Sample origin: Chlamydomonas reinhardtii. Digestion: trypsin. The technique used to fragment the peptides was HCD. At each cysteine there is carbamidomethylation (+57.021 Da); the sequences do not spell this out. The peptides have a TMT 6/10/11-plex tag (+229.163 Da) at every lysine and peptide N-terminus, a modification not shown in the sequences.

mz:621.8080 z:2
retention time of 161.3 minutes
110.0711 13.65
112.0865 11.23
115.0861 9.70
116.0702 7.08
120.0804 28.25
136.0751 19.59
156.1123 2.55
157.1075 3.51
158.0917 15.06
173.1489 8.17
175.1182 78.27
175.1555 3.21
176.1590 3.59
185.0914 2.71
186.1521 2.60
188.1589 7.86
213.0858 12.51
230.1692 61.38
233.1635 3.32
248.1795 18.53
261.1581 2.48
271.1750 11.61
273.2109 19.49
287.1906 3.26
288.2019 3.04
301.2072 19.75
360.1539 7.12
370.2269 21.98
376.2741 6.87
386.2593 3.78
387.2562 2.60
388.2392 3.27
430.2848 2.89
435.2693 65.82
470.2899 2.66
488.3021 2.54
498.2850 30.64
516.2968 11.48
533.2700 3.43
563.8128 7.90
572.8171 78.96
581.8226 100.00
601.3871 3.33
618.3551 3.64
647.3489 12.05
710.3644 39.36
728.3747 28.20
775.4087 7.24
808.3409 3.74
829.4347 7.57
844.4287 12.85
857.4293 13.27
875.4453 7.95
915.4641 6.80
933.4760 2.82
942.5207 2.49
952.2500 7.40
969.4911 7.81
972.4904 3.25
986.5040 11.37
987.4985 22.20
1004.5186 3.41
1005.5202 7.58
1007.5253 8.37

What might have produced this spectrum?
#1 AS[Phospho]QPDFLR | almost certain, 99%

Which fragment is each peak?
p-H3PO4²⁺ 572.8171, y1 175.1182, y3 435.2693, whole tag 230.1692, b5-H3PO4 710.3644, b3-H3PO4 498.2850, immonium F 120.0804, b2-H3PO4 370.2269, b1 301.2072, a1 273.2109, y1-NH3 158.0917, b6-H3PO4 857.4293, y7-H3PO4 844.4287, internal PD 213.0858, y5 647.3489, y2-NH3 271.1750, immonium R-NH3 112.0865, y6 775.4087, internal PDF 360.1539, b5 808.3409, y1-H2O 157.1075, y4-NH3 533.2700, internal FL-CO 233.1635, y2 288.2019, internal PD-CO 185.0914, internal FL 261.1581

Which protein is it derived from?
Cilia- and flagella-associated protein 54 (CFAP54, A8J666), residues 1840 to 1847; it is shared, with other genes numbering 1.